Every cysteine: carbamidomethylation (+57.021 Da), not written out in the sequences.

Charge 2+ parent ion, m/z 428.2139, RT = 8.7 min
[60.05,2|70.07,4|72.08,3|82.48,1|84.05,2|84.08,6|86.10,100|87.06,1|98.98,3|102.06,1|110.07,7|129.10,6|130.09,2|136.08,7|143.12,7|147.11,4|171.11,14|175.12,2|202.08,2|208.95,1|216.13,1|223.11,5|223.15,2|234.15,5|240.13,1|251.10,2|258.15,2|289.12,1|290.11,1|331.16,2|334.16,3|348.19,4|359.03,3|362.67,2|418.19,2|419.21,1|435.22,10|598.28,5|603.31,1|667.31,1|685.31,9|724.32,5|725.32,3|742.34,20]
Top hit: LGSYSNSK
Confidence: 99%
Calculated mass: 854.4134 Da | Matched intensity: 88% | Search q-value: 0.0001 | Measured neutral mass: 854.413 Da
Fragment ions: y1 (147.11), y2 (234.15), y3 (348.19), y4 (435.22), y5 (598.28), y6 (685.31), y7 (742.34), b2 (171.11), b3 (258.15), y1-H2O (129.10), y1-NH3 (130.09), y2-H2O (216.13), y3-NH3 (331.16), y4-NH3 (418.19), y6-H2O (667.31), y6-H2O^2+ (334.16), y7-H2O (724.32), y7-NH3 (725.32), y7-H2O^2+ (362.67), b3-H2O (240.13), a2 (143.12), precursor-H2O^2+ (419.21), int(SN) (202.08), int(SY-CO) (223.11), int(SY) (251.10), int(SNS) (289.12), imm(S) (60.05), imm(K-NH3) (84.08), imm(L/I) (86.10), imm(N) (87.06), imm(Y) (136.08)

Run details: Proteolysis was carried out with trypsin. The technique used to fragment the peptides was HCD.